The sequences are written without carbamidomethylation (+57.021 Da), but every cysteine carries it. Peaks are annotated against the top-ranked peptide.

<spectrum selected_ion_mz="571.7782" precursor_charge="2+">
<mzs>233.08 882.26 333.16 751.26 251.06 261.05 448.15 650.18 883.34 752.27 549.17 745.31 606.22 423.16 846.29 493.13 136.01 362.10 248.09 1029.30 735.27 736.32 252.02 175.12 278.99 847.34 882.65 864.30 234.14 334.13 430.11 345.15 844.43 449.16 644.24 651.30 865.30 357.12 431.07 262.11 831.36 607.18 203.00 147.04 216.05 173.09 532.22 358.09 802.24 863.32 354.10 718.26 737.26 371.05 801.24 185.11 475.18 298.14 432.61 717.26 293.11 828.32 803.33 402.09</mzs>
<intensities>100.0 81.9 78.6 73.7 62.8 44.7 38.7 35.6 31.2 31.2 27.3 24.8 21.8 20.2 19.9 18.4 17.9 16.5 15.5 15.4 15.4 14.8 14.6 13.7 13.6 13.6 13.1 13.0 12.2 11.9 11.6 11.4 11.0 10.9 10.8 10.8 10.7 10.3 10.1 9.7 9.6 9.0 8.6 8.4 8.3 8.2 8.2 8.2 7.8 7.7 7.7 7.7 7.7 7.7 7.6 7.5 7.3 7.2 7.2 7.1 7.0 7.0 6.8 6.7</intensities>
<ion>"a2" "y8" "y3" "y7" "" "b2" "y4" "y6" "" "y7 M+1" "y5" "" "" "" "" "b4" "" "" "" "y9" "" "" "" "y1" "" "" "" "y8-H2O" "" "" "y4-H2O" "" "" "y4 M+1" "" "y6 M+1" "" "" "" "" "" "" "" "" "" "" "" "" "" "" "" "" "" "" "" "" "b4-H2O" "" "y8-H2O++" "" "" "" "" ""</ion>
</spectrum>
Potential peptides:
- LFMTTTN[Deamidated]GTR, very likely, 95%
Formula: C48H79N13O17S
Cleavages seen: 8 of 9
Protein: Probable 2-phosphosulfolactate phosphatase (comB, Q116L2)
Location: 98-107
Species: Trichodesmium erythraeum

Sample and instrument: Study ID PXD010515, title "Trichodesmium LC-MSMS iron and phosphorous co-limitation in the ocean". Biological source: Trichodesmium erythraeum IMS101. Protease for the digest: trypsin. The spectra were recorded on Orbitrap Fusion. Expect fragment mass errors of up to 0.5 m/z.